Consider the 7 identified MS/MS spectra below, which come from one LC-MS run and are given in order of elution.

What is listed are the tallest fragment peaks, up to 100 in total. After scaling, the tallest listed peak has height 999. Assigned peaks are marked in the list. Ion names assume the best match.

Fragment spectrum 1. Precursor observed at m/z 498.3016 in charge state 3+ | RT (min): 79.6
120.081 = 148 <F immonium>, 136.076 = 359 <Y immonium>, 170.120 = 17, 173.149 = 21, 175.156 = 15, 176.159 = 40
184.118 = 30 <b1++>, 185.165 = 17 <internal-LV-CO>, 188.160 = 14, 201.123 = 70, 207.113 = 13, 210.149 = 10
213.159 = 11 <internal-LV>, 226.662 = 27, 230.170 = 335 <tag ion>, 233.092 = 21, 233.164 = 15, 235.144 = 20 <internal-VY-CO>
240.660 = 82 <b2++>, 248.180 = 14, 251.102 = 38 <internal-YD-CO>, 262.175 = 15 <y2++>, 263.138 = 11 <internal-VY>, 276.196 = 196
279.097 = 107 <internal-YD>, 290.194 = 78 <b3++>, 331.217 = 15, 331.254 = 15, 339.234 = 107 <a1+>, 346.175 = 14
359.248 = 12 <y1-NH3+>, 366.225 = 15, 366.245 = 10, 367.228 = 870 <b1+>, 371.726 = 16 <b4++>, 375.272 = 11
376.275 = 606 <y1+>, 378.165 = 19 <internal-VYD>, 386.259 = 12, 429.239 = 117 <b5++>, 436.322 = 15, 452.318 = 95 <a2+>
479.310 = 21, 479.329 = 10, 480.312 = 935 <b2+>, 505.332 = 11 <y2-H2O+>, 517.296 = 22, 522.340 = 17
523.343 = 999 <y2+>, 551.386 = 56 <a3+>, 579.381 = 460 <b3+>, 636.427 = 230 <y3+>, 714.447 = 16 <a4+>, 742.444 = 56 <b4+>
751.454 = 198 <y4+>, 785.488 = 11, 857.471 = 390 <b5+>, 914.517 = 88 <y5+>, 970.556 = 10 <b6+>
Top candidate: (tmt)-HLVYDIFK(tmt), probability 99%
Calculated mass: 1491.8855 Da
Error: -1.7 ppm
Protein: LD42035p (Dmel\CG5126, Q9VPY7)
Organism: Drosophila melanogaster
Observed mass: 1491.883 Da
Order not shown by the fragments: none

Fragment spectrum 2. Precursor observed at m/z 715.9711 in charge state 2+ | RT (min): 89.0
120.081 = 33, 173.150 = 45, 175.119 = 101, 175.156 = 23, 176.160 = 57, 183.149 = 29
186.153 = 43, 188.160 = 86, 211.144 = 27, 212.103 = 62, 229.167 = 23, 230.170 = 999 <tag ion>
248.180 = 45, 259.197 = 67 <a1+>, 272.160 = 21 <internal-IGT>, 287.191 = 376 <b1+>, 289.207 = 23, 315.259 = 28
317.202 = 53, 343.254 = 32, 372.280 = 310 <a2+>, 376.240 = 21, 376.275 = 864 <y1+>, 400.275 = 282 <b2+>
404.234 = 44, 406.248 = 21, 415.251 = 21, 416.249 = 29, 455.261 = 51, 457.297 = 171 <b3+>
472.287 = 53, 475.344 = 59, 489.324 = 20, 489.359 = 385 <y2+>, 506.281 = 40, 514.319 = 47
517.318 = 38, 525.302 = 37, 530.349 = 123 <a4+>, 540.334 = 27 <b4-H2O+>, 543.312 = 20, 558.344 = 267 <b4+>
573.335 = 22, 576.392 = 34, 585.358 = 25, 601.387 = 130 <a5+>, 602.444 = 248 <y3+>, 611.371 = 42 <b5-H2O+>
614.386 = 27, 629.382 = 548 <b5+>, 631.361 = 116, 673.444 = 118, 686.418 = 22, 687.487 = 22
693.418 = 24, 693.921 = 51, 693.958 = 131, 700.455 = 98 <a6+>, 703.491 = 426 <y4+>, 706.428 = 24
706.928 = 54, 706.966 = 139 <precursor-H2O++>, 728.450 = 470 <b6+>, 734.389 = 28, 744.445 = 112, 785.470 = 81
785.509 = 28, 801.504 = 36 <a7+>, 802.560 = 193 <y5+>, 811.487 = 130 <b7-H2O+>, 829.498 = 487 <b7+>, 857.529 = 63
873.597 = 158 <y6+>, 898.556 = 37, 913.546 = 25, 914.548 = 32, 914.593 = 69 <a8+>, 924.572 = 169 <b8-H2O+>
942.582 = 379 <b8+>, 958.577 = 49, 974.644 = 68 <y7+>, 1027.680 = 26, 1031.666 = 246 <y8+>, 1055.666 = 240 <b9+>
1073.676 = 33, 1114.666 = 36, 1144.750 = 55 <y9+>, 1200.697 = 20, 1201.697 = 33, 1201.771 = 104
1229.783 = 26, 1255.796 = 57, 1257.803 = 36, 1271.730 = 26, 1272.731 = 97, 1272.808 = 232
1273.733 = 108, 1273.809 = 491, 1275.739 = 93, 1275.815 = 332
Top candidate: (tmt)-GIGTAVTLIK(tmt), probability 99%
Calculated mass: 1429.9274 Da
Error: +0.2 ppm
Observed mass: 1429.928 Da
Order not shown by the fragments: none

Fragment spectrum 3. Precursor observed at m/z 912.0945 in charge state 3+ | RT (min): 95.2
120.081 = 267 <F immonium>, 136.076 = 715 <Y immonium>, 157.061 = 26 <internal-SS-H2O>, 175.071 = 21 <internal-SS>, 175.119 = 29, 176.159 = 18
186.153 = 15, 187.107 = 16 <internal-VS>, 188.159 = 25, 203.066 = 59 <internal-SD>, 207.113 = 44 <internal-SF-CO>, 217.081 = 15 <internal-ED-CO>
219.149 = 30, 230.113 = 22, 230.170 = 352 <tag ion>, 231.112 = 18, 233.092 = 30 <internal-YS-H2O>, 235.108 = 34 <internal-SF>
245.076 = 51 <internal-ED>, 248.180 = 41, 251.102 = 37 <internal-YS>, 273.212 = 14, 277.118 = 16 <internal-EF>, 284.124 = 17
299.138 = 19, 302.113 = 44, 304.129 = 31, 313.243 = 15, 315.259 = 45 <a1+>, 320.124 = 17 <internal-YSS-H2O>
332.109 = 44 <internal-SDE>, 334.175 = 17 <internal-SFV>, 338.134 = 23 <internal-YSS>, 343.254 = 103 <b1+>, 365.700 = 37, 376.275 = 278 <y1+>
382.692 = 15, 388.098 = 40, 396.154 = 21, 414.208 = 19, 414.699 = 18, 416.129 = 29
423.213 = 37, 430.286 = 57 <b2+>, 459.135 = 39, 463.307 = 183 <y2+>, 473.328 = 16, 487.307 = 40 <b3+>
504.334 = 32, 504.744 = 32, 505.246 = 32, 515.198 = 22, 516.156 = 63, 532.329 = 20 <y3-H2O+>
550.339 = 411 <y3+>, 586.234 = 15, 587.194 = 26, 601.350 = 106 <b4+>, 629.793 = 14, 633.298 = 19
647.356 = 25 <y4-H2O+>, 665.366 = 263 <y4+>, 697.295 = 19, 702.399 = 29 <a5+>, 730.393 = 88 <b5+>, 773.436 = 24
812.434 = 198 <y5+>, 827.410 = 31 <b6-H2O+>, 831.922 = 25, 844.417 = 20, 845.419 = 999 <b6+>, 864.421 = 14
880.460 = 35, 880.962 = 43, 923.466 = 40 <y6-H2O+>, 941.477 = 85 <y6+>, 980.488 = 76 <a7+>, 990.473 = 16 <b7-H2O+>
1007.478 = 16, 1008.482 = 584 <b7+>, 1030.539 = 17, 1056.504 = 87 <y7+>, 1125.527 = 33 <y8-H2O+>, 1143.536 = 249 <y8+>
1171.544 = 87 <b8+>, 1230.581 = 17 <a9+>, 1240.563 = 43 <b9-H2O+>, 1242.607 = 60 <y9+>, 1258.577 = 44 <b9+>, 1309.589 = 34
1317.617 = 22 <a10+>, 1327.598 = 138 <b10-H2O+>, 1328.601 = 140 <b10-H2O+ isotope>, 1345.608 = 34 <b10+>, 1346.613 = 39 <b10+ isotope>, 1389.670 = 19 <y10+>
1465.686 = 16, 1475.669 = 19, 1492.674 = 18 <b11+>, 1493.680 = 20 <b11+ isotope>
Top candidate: (tmt)-LSGNEDYYSSFVSDEFDSSK(tmt), probability 99%
Calculated mass: 2733.2699 Da
Error: -3.0 ppm
Protein: Dementin, isoform H (Dmtn, E1JJ71)
Organism: Drosophila melanogaster
Observed mass: 2733.262 Da
Order not shown by the fragments: none

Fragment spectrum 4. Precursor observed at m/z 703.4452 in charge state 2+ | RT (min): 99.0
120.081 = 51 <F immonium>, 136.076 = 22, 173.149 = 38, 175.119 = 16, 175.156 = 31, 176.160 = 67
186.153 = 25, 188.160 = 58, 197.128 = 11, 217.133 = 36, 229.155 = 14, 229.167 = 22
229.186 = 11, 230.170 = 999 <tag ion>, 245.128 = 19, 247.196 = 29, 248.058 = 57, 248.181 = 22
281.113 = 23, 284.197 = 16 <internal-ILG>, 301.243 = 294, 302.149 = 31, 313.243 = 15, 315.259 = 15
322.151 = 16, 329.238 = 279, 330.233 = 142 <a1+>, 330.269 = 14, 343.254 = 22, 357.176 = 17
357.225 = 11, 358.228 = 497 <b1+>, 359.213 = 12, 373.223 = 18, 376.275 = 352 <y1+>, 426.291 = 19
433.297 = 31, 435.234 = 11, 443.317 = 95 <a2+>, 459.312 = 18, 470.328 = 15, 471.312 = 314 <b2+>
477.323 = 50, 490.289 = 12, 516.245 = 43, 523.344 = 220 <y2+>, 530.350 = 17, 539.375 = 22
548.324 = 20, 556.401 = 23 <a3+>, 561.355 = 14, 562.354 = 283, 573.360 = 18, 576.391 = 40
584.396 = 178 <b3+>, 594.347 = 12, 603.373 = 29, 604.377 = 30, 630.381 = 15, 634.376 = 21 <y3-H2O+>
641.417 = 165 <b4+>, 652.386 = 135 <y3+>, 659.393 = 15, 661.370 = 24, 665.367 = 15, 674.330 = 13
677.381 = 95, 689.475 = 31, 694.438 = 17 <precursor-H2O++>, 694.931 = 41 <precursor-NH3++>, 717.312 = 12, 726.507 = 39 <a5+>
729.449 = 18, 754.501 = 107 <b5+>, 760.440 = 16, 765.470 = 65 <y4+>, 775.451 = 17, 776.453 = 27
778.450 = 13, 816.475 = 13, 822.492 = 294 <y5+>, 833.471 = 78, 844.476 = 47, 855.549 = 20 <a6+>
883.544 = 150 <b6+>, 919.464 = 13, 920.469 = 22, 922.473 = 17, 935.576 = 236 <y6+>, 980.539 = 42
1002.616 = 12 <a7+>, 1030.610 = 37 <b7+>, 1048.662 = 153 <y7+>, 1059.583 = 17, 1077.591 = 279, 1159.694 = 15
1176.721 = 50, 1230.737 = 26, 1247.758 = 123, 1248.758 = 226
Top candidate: (tmt)-QILGLEFK(tmt), probability 99%
Calculated mass: 1404.8746 Da
Error: +0.9 ppm
Protein: BcDNA.GH08385 (BcDNA.GH08385, Q9Y124)
Organism: Drosophila melanogaster
Observed mass: 1404.876 Da
Order not shown by the fragments: none
Looks chimeric with: (tmt)-VPFGVDWK(tmt) (2+), giving b2+ 426.29, y2+ 562.35, b3+ 573.36, b4+ 630.38, y3+ 677.38, b5+ 729.45, y4+ 776.45, y5+ 833.47, b6+ 844.48, y6+ 980.54, y7+ 1077.59

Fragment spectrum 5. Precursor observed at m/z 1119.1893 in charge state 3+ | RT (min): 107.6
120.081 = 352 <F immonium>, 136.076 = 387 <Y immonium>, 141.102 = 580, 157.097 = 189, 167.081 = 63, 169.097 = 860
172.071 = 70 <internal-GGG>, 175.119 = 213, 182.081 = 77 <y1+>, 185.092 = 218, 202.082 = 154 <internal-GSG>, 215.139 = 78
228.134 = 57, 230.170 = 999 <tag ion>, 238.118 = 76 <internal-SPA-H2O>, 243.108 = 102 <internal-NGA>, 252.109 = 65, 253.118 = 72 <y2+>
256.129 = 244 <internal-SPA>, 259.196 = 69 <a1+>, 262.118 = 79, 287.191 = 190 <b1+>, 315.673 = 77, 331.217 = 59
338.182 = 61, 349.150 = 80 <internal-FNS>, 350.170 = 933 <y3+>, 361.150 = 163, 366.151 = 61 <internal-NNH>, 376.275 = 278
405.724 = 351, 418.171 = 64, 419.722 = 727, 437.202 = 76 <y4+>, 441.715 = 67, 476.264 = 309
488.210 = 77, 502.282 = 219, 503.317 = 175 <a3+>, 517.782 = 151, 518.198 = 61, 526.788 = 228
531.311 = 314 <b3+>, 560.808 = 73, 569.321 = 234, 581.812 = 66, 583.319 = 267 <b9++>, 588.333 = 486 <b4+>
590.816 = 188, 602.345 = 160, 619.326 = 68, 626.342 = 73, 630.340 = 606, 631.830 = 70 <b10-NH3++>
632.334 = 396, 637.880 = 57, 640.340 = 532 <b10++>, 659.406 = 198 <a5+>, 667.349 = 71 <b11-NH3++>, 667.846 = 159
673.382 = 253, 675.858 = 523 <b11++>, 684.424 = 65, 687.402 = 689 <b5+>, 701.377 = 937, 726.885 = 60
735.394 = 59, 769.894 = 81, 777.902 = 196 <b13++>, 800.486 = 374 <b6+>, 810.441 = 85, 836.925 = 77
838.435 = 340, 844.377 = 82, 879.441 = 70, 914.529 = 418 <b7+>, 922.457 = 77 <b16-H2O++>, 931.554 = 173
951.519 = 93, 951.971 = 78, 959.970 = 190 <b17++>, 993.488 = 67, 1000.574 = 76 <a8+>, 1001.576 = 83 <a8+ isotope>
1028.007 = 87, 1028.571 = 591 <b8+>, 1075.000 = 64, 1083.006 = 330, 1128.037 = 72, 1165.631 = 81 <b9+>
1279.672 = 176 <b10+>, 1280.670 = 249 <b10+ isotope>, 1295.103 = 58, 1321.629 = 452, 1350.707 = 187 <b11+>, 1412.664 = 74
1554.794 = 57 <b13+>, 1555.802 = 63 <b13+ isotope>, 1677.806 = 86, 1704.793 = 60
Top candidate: (tmt)-GPFGVLNNHNAFGYGSGYGGGYNGAFNSPAY, probability 99%
Calculated mass: 3354.5322 Da
Error: +4.1 ppm
Observed mass: 3354.546 Da
Order not shown by the fragments: P2-F3, F12-G13, Y14-G17, Y18-N27

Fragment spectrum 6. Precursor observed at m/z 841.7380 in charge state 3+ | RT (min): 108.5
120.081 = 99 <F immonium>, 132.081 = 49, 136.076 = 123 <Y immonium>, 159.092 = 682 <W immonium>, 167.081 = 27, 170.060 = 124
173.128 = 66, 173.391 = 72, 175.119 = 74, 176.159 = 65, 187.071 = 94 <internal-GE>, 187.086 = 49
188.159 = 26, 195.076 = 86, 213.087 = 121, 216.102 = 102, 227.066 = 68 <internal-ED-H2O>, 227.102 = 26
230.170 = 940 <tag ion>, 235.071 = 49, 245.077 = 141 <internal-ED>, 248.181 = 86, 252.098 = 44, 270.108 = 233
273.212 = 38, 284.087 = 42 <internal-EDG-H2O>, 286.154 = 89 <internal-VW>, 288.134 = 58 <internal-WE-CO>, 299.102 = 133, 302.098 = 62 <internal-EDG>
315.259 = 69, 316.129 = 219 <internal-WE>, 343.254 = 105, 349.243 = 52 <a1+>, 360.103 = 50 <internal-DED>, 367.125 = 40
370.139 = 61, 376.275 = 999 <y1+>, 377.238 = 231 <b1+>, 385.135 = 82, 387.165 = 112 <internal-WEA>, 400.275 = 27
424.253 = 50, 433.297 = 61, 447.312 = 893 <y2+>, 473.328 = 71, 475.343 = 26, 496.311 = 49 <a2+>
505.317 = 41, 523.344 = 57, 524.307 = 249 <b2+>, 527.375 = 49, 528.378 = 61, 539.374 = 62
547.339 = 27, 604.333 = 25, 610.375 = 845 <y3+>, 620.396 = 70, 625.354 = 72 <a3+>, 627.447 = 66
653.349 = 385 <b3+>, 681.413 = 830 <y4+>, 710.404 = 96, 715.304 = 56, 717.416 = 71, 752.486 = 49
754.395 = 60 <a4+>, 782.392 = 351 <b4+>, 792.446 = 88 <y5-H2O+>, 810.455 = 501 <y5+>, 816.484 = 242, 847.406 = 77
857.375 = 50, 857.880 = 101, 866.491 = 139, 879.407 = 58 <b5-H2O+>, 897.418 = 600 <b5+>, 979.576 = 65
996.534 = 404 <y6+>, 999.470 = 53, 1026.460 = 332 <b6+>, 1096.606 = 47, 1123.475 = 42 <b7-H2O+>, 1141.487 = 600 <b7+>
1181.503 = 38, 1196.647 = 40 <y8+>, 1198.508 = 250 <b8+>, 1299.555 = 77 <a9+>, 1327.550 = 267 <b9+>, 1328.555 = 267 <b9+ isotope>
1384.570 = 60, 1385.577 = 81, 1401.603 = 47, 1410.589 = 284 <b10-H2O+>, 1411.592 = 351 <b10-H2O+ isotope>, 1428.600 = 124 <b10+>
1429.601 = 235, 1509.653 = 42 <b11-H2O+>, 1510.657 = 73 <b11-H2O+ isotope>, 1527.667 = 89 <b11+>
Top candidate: (tmt)-FFEEDEDGETVWEAYAK(tmt), probability 99%
Calculated mass: 2522.1895 Da
Error: +1.1 ppm
Observed mass: 2522.192 Da
Order not shown by the fragments: none

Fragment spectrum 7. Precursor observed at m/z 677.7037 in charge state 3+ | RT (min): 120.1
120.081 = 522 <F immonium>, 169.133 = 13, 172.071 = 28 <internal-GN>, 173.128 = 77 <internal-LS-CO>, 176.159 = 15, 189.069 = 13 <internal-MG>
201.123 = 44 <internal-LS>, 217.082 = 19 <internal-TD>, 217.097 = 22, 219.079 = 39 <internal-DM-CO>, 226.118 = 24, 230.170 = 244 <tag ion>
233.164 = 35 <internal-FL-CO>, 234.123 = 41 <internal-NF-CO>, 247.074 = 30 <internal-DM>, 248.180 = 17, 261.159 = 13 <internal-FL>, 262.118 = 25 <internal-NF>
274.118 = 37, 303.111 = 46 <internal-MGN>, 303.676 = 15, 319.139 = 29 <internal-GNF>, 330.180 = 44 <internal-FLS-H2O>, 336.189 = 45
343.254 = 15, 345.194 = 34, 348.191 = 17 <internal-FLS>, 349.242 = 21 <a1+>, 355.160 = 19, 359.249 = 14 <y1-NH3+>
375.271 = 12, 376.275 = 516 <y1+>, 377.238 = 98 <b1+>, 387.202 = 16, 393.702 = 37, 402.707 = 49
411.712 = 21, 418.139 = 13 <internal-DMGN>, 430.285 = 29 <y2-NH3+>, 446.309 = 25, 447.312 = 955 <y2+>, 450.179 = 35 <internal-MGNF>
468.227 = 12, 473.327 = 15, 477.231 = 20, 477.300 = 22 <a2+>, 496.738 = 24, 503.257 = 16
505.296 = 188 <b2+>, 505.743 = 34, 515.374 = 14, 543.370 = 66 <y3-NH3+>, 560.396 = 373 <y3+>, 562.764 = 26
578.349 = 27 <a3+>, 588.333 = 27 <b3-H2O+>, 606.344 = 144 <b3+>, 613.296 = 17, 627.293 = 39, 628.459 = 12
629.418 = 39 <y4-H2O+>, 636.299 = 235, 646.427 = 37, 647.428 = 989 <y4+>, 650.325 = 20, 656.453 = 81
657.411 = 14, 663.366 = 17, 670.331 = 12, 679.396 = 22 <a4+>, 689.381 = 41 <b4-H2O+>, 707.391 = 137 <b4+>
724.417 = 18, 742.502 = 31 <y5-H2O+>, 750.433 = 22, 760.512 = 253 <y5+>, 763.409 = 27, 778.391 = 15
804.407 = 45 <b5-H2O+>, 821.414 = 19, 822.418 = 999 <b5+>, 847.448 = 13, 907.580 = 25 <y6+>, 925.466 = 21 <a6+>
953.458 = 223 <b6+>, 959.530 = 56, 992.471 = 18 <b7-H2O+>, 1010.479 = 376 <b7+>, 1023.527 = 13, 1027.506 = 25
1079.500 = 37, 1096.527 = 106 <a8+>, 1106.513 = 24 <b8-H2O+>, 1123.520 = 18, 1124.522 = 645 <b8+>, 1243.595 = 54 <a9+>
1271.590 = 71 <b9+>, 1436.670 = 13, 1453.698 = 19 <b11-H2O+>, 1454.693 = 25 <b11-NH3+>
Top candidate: (tmt)-FQTTDMGNFLSLAK(tmt), probability 99%
Calculated mass: 2030.0912 Da
Error: -1.0 ppm
Observed mass: 2030.089 Da
Order not shown by the fragments: none

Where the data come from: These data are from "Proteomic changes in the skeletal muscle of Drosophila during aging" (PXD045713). The material is from Drosophila melanogaster. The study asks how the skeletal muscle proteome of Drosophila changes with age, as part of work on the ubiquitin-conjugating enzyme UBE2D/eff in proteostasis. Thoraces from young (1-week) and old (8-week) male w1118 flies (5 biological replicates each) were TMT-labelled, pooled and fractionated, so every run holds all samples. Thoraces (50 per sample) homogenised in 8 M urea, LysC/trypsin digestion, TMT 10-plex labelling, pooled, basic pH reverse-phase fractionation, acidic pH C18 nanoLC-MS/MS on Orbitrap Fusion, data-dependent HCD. Recorded for this sample: run type: fraction series; strain: w1118; material: thorax (skeletal muscle), male; mixed conditions: age 1 week and 8 weeks; fraction: 10. The digestion used trypsin. Mass spectrometer Orbitrap Fusion, fragmentation HCD.